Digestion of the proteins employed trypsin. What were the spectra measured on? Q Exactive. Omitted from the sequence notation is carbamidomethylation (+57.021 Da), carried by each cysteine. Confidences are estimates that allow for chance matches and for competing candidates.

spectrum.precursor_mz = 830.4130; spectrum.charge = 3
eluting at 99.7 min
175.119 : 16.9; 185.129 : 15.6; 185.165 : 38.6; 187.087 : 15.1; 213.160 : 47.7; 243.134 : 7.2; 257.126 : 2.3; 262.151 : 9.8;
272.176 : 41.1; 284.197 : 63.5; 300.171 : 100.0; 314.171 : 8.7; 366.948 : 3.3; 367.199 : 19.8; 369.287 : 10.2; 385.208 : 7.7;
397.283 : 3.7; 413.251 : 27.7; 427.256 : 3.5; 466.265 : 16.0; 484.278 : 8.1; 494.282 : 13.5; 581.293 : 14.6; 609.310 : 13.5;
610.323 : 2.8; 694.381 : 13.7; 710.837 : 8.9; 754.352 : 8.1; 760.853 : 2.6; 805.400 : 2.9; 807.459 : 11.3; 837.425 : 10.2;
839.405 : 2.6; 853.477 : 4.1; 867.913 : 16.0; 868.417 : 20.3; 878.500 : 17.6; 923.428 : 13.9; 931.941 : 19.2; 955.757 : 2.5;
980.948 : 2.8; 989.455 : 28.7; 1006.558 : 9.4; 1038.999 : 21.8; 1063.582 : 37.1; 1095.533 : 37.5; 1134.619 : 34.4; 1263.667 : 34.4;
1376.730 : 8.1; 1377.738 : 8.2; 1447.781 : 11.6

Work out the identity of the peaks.
175.119 = y1 | 494.282 = y3 | 609.310 = y4 | 837.425 = y6 | 710.837 = y11^2 | 754.352 = y12^2 | 839.405 = y14^2 | 867.913 = y15^2 | 931.941 = y16^2 | 989.455 = y17^2 | 1038.999 = y18^2 | 1095.533 = y19^2 | 300.171 = b2 | 413.251 = b3 | 923.428 = y16-17^2 | 980.948 = y17-17^2 | 272.176 = a2 | 257.126 = int. QGA | 868.417 = y15^2 iso1

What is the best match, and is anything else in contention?
  LWLVDQGAVSPWQGDLDDYRR, 99%
Probably mixed in: VIAIEAGQAIIDVGYK (2+, m/z 830.47): 213.160 = b2 | 284.197 = b3 | 367.199 = y3 | 397.283 = b4 | 466.265 = y4 | 581.293 = y5 | 694.381 = y6 | 807.459 = y7 | 853.477 = b9 | 878.500 = y8 | 1006.558 = y9 | 1063.582 = y10 | 1134.619 = y11 | 1263.667 = y12 | 1447.781 = y14